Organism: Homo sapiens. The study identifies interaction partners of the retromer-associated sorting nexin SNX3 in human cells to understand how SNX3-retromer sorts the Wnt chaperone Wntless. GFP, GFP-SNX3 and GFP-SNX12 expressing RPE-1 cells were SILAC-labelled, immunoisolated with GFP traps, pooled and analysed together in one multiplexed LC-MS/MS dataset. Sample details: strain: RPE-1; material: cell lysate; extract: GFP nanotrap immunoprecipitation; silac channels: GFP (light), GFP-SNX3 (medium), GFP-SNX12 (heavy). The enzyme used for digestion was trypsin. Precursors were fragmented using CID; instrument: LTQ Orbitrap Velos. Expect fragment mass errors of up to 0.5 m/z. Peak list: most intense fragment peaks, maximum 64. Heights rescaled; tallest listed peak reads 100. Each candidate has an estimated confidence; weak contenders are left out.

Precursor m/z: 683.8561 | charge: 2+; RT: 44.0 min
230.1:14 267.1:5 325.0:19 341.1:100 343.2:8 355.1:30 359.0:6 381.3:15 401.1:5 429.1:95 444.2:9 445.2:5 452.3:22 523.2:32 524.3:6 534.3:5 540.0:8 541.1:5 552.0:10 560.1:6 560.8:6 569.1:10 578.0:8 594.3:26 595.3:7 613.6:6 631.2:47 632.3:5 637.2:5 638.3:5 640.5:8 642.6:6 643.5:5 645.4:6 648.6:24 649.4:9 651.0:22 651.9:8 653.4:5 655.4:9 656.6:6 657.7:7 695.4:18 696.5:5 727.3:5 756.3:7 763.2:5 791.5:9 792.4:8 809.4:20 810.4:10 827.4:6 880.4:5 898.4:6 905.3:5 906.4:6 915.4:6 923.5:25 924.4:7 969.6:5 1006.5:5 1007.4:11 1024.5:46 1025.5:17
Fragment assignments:
381.3	y3
452.3	y4
523.2	y5
594.3	y6
695.4	y7
809.4	y8
923.5	y9
1024.5	y10
230.1	b2
343.2	b3
444.2	b4
915.4	b9
791.5	y8-H2O
906.4	y9-NH3
1006.5	y10-H2O
1007.4	y10-NH3
325.0	b3-H2O
756.3	b7-NH3
827.4	b8-NH3
898.4	b9-NH3
524.3	y5 M+1
595.3	y6 M+1
696.5	y7 M+1
810.4	y8 M+1
924.4	y9 M+1
1025.5	y10 M+1
Call: DNITNNTAAATVR(+6)
Certainty: near certain
Modifications: a heavy SILAC label on R13 | Monoisotopic mass: 1365.6944 Da | Bonds covered: 9 of 12 | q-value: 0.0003 | Species: Homo sapiens | Measured neutral mass: 1365.698 Da | Order taken from the database: D1-N2, T11-R13